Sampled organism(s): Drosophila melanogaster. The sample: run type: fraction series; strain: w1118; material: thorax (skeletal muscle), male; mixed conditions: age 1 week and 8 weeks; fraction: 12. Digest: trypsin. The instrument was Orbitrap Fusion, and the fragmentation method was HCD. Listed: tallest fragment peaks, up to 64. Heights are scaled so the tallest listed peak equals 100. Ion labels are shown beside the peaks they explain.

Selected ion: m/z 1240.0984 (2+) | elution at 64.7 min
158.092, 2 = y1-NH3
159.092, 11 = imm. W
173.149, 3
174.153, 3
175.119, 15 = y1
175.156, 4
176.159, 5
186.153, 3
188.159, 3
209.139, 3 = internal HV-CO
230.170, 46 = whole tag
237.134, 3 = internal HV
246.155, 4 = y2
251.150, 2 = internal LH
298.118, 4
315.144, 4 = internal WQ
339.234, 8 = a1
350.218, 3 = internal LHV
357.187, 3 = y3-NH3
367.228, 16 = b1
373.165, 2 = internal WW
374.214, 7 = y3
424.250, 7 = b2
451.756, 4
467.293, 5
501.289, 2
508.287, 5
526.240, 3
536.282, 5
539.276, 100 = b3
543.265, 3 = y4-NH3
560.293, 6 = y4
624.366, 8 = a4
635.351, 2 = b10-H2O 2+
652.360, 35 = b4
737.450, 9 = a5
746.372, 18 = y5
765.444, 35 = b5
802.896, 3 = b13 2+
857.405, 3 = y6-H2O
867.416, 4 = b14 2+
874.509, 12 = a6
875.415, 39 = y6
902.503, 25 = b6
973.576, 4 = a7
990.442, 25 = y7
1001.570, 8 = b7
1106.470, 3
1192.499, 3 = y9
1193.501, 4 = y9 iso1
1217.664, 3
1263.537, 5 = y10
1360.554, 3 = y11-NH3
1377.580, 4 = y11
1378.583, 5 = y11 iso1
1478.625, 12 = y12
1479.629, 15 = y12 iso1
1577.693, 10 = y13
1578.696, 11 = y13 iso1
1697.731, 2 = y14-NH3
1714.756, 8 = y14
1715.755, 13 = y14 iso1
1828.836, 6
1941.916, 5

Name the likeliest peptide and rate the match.
(tmt)-HGDILHVTNASDDEWWQAR [almost certain, 99%]

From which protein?
Disks large 1 tumor suppressor protein (dlg1, P31007), residues 648 to 666; number of other genes with the same peptide: 1.

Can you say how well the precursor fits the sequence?
From the calculated m/z, 1240.1012, an error of -2.3 ppm follows.

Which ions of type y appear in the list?
y1, y2, y3, y4, y5, y6, y7, y9, y10, y11, y12, y13 and y14.

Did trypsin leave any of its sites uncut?
The peptide contains none.